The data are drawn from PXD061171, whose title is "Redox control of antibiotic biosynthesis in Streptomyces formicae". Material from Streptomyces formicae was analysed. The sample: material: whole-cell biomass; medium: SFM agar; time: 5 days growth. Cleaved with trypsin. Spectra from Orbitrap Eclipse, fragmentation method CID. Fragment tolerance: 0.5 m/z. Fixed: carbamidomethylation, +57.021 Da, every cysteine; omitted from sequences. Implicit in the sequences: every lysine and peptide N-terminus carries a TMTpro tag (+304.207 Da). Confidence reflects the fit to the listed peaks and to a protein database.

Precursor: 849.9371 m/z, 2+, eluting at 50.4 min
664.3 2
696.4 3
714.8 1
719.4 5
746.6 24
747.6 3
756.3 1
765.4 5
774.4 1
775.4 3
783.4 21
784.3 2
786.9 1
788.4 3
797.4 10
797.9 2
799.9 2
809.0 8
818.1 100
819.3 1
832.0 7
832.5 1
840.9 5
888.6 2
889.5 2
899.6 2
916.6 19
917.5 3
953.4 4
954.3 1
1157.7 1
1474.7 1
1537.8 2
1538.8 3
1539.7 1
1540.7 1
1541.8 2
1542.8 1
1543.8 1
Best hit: ARVDGLPGSSM[+15.9949]TTS
How sure: moderate
Other possibilities: none
Identified fragments:
664.3 2 ?
696.4 3 b11++
714.8 1 ?
719.4 5 ?
746.6 24 b4+
747.6 3 b4+ iso1
756.3 1 ?
765.4 5 y8-H2O+
774.4 1 ?
775.4 3 a5+
783.4 21 y8+
784.3 2 y8+ iso1
786.9 1 ?
788.4 3 ?
797.4 10 b13++
797.9 2 ?
799.9 2 ?
809.0 8 ?
818.1 100 ?
819.3 1 ?
832.0 7 ?
832.5 1 ?
840.9 5 precursor-H2O++
888.6 2 a6+
889.5 2 ?
899.6 2 ?
916.6 19 b6+
917.5 3 b6+ iso1
953.4 4 y10+
954.3 1 y10+ iso1
1157.7 1 ?
1474.7 1 ?
1537.8 2 ?
1538.8 3 ?
1539.7 1 ?
1540.7 1 ?
1541.8 2 ?
1542.8 1 ?
1543.8 1 ?